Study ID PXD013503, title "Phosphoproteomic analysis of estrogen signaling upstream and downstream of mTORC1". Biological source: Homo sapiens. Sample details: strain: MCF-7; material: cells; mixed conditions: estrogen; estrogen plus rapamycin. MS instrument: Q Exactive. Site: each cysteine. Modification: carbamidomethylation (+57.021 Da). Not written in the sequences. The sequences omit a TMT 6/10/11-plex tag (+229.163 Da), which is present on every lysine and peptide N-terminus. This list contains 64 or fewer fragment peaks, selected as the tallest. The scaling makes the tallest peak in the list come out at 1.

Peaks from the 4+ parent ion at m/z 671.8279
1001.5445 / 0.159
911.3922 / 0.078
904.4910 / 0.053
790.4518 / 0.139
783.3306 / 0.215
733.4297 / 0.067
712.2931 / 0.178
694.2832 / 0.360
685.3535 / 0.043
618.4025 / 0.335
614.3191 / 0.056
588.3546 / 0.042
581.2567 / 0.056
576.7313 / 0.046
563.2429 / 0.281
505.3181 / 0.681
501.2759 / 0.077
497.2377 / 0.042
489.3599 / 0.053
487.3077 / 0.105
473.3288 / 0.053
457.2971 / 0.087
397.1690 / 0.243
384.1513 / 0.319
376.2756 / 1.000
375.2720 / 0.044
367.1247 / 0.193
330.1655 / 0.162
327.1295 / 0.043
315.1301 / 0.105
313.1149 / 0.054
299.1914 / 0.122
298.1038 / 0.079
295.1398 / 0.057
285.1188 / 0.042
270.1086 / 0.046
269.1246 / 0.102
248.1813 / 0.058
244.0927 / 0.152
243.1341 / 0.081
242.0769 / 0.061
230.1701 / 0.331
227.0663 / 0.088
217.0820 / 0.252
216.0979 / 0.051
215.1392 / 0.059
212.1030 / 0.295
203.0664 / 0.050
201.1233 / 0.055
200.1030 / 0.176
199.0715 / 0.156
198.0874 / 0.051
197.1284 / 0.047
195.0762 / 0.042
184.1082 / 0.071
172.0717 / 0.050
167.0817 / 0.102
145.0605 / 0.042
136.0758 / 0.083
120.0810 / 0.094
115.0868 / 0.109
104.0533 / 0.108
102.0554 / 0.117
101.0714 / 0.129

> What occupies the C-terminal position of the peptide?
Residue: lysine (K).

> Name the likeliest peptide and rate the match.
S[Phospho]PSMAQDSGASELLPNGDLEK
Probability correct: 99%
Also possible: none

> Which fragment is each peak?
{"imm Q": 101.0714, "imm E": 102.0554, "imm M": 104.0533, "int. SG": 145.0605, "int. NG": 172.0717, "int. PN-CO": 184.1082, "int. SGA-H2O": 198.0874, "int. SE-H2O": 199.0715, "int. AQ": 200.1030, "int. DS": 203.0664, "int. PN": 212.1030, "int. EL-CO": 215.1392, "int. SGA": 216.0979, "int. SE": 217.0820, "tag ion": 230.1701, "int. EL": 243.1341, "int. QD": 244.0927, "int. PNG": 269.1246, "int. AQD": 315.1301, "int. SEL": 330.1655, "y1+": 376.2756, "int. PNGD": 384.1513, "b1+": 397.1690, "y2-H2O+": 487.3077, "int. PNGDL": 497.2377, "y7++": 501.2759, "y2+": 505.3181, "b3-H2O+": 563.2429, "b3+": 581.2567, "b4-H3PO4+": 614.3191, "y3+": 618.4025, "b5-H3PO4+": 685.3535, "b4-H2O+": 694.2832, "b4+": 712.2931, "y4+": 733.4297, "b5+": 783.3306, "y5+": 790.4518, "y6+": 904.4910, "b6+": 911.3922, "y7+": 1001.5445}

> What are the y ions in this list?
y1, y2, y3, y4, y5, y6 and y7.

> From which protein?
DNA (cytosine-5)-methyltransferase 3A (DNMT3A, Q9Y6K1), residues 75 to 95.

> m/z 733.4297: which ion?
Peak m/z 733.4297 -> y4+: the last 4 residues (DLEK), charge 1+.

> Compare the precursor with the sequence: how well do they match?
Using the theoretical m/z of 671.8277, one obtains an error of +0.3 ppm.